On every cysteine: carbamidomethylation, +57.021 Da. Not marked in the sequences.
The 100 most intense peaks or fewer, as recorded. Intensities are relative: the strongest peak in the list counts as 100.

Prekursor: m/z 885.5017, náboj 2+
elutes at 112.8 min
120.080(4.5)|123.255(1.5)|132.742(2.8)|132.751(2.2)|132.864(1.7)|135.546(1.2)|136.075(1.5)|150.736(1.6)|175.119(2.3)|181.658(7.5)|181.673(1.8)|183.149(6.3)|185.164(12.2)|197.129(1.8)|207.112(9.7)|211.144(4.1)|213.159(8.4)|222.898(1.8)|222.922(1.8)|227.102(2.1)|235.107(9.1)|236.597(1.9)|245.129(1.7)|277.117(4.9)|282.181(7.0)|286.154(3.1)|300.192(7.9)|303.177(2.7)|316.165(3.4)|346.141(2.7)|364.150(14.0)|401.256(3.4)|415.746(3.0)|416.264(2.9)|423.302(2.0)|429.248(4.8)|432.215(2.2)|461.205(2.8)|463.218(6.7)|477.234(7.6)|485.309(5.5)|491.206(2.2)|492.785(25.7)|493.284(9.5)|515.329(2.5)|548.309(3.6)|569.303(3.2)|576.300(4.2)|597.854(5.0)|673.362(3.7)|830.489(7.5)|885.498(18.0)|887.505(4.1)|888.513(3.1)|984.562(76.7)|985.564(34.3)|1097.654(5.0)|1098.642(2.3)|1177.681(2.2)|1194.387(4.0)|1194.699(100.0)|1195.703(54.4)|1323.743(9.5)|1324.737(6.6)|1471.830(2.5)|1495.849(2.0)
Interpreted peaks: 175.119 = y1+ +R | 303.177 = y2+ +Q | 416.264 = y3+ +L | 515.329 = y4+ +V | 830.489 = y7+ +PFA | 887.505 = y8+ +G | 984.562 = y9+ +P | 492.785 = y9++ | 1097.654 = y10+ +L | 1194.699 = y11+ +P | 597.854 = y11++ | 1323.743 = y12+ +E | 213.159 = b2+ +IV | 300.192 = b3+ +S | 576.300 = b5+ +FE | 673.362 = b6+ +P | 286.154 = y2-NH3+ | 1177.681 = y11-NH3+ | 282.181 = b3-H2O+ | 429.248 = b4-H2O+ | 185.164 = a2+ | 548.309 = a5+ | 885.498 = parent++ | 183.149 = internal PL-CO | 207.112 = internal SF-CO | 211.144 = internal PL | 227.102 = internal EP | 235.107 = internal SF | 245.129 = internal PF | 277.117 = internal FE | 316.165 = internal PFA | 346.141 = internal SFE-H2O | 364.150 = internal SFE | 461.205 = internal SFEP | 463.218 = internal VSFE | 120.080 = imm(F) | 493.284 = y9++ M+1 | 888.513 = y8+ M+1 | 985.564 = y9+ M+1 | 1195.703 = y11+ M+1 | 1324.737 = y12+ M+1
Top hit: IVSFEPLPGPFAVLQR
Match confidence: 99%
PTMs: none
Calculated mass: 1768.9876 Da
Precursor error: +0.7 ppm
Bond coverage: 12 of 15
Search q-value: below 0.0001
Protein's organism: Mycobacterium tuberculosis
Stretches of unproven order: I1-V2, P10-A12

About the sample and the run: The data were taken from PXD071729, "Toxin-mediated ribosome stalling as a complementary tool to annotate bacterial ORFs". The sample under study is from Mycobacterium tuberculosis H37Rv. The digesting enzyme was trypsin. The experiment used Orbitrap Eclipse as its mass spectrometer.